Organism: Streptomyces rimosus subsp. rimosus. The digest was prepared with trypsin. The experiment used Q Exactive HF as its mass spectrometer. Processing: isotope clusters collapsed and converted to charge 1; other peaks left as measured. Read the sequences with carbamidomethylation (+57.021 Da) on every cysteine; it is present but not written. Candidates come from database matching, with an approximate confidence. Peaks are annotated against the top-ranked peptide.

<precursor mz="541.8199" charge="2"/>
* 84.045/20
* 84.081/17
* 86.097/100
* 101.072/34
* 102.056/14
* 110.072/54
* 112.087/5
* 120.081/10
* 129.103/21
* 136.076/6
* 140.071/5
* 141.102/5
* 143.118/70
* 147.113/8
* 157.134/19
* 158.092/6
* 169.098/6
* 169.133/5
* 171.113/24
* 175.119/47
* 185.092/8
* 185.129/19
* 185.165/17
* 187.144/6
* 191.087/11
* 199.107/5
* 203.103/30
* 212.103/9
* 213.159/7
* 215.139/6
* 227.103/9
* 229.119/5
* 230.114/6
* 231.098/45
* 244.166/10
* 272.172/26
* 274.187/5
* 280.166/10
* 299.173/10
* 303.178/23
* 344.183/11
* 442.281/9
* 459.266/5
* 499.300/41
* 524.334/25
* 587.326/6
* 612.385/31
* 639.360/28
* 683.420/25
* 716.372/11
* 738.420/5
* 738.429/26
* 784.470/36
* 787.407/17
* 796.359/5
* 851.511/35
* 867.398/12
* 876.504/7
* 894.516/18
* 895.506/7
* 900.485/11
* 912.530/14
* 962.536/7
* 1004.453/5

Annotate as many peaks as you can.
175.119 y1 +R, 442.281 y4 +GPI, 499.300 y5 +G, 612.385 y6 +L, 683.420 y7 +A, 784.470 y8 +T, 912.530 y9 +Q, 171.113 b2 +AV, 299.173 b3 +Q, 158.092 y1-NH3, 894.516 y9-H2O, 895.506 y9-NH3, 143.118 a2, 212.103 internal GGP, 84.045 imm Q-NH3, 86.097 imm L/I, 101.072 imm Q, 112.087 imm R-NH3

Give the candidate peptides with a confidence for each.
1. AVQTALGGPIR - 99%

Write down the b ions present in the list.
b2 and b3.

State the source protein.
D,D-dipeptide-binding periplasmic protein DdpA (ddpA1, A0ABY3YYQ5), residues 354 to 364.

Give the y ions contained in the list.
y1, y4, y5, y6, y7, y8 and y9.